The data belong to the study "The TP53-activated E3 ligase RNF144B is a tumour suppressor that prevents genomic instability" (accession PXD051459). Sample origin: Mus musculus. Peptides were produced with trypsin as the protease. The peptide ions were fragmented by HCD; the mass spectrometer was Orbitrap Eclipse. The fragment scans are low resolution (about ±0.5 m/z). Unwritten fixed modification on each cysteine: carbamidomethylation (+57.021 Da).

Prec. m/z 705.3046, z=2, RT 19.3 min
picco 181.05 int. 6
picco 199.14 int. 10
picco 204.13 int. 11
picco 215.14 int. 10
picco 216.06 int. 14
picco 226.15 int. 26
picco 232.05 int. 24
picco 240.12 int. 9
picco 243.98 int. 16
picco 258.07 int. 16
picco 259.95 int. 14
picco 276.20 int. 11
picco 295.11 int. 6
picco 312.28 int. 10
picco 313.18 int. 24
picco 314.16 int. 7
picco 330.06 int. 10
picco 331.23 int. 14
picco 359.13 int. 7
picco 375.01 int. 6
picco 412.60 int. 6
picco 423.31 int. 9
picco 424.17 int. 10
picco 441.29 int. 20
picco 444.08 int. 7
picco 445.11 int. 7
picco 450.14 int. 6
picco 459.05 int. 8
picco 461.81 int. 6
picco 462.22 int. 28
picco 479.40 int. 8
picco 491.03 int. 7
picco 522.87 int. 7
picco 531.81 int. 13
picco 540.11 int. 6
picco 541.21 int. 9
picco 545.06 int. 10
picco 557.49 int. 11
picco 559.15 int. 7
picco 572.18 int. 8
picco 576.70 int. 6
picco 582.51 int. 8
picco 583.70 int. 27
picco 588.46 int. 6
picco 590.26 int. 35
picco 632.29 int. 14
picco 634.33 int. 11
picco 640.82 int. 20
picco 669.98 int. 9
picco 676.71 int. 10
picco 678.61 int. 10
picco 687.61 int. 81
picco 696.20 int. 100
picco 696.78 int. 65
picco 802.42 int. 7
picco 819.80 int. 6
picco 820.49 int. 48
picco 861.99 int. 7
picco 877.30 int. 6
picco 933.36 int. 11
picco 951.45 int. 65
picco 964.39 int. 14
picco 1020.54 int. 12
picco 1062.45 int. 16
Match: ENSQMDDKWEK (secure, 99%)
Modifications: none
Formula: C58H88N16O23S
Error: +1.2 ppm
Intensity explained: 49%
Cleavages seen: 7 of 10
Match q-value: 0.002
From protein: Vacuolar protein sorting-associated protein 35 (Vps35, Q9EQH3)
Residues: 545-555
Neutral mass: 1408.595 Da
Residues whose order the peaks leave open: D6-K8, E10-K11
Labelled peaks:
| m/z | ion |
|---|---|
| 216.06 | a2 |
| 226.15 | b2-H2O |
| 243.98 | b2 |
| 258.07 | y2-H2O |
| 276.20 | y2 |
| 313.18 | b3-H2O |
| 331.23 | b3 |
| 441.29 | b4-H2O |
| 459.05 | b4 |
| 462.22 | y3 |
| 572.18 | b5-H2O |
| 583.70 | y9++ |
| 590.26 | y4 or b5 |
| 640.82 | y10++ |
| 696.20 | parent-H2O++ |
| 820.49 | y6 |
| 933.36 | y7-H2O |
| 951.45 | y7 |
| 1062.45 | y8-NH3 |